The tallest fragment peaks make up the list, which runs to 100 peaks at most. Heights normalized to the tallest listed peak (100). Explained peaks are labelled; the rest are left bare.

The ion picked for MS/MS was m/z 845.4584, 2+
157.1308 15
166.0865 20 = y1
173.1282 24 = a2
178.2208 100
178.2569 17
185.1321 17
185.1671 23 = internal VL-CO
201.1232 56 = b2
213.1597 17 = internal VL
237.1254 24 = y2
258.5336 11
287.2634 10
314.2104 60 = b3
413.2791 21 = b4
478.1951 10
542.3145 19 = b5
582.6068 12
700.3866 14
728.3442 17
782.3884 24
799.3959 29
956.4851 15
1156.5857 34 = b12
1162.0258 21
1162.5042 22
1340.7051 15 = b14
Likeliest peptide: TVLVEPTSGNTGIALAF
ID confidence: 0.99
Modifications: none
Mass error: +2.2 ppm
Bond coverage: 8 of 16
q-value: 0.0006
Peptide ends: one end was not made by the enzyme

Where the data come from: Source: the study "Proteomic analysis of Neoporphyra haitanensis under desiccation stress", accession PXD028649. Source organism: Pyropia haitanensis. Sample details: material: thalli; treatment: hydrated (control). The enzyme used for digestion was trypsin. Instrument: Orbitrap Fusion Lumos; fragmentation: HCD.